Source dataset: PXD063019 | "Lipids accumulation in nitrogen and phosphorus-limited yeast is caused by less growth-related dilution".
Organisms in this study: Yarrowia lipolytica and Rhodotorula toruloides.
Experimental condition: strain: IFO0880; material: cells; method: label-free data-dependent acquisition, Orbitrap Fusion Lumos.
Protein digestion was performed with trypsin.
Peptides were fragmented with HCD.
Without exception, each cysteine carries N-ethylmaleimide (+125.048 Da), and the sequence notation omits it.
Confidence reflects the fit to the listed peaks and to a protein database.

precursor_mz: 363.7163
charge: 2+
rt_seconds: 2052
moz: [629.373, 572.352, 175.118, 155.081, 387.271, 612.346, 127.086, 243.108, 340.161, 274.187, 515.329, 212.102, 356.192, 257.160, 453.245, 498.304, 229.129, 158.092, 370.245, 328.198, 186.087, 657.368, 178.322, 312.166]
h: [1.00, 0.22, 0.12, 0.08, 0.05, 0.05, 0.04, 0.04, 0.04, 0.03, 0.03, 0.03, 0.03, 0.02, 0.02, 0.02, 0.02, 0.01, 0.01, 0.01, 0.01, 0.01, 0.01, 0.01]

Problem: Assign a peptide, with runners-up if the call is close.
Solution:
1) PGGQIVR, probability 99%

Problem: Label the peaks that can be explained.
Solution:
  127.086 a2
  155.081 b2
  158.092 y1-NH3
  175.118 y1
  186.087 internal GQ
  212.102 b3
  243.108 internal GGQ
  257.160 y2-NH3
  274.187 y2
  312.166 a4
  340.161 b4
  356.192 internal GGQI
  370.245 y3-NH3
  387.271 y3
  453.245 b5
  498.304 y4-NH3
  515.329 y4
  572.352 y5
  612.346 y6-NH3
  629.373 y6

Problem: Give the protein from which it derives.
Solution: BY PROTMAP: gi|472582460|gb|EMS20146.1| amidohydrolase family protein [Rhodosporidium toruloides NP11] gi|647402412|emb|CDR48666.1| RHTO0S19e01992g1_1 [Rhodosporidium toruloides] (FGENESH: predicted gene_13.230, A0A0K3CLK1, Rhodotorula toruloides), residues 257 to 263 (not unique: other genes encoding it, 3).

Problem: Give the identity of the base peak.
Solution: The ion y6 accounts for m/z 629.373: the last 6 residues (GGQIVR), charge 1+.